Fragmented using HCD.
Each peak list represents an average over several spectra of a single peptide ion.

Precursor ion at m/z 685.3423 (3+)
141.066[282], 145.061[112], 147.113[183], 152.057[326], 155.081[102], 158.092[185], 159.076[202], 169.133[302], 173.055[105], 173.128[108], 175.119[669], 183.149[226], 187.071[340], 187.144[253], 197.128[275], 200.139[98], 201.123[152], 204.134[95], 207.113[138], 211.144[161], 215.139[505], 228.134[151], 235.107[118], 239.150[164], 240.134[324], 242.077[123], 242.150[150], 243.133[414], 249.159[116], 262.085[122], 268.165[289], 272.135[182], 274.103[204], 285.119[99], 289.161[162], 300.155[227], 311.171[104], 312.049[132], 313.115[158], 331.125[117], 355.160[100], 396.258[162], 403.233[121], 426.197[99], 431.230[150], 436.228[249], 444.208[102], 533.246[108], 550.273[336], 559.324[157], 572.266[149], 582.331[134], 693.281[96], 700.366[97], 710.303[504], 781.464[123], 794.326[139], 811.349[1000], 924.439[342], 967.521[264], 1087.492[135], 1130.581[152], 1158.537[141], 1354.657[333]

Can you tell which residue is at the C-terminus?
Residue: arginine (R).

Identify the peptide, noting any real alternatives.
1) ADGSLQKPVAYLTC[Carbamidomethyl]NFNR - confident, 99%

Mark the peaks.
145.061 (int GS), 158.092 (y1-NH3), 159.076 (a2), 169.133 (int PV-CO), 173.055 (int DG), 173.128 (int SL-CO), 175.119 (y1), 187.071 (b2), 187.144 (int LT-CO), 197.128 (int PV), 201.123 (int SL), 207.113 (int AY-CO), 215.139 (int LT), 235.107 (int AY), 242.150 (int LQ), 262.085 (int TC[Carbamidomethyl]), 268.165 (int PVA), 272.135 (y2-NH3), 289.161 (y2), 313.115 (b4-H2O), 331.125 (b4), 396.258 (int KPVA), 426.197 (b5-H2O), 431.230 (int PVAY), 436.228 (y3), 444.208 (b5), 533.246 (y4-NH3), 550.273 (y4), 572.266 (b6), 693.281 (y5-NH3), 700.366 (b7), 710.303 (y5), 794.326 (y6-NH3), 811.349 (y6), 924.439 (y7), 967.521 (b10), 1087.492 (y8), 1130.581 (b11), 1158.537 (y9), 1354.657 (y11)

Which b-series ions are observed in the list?
b2, b4, b5, b6, b7, b10 and b11.

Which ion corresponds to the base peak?
It is y6 at m/z 811.349: the last 6 residues (TCNFNR), charge 1+.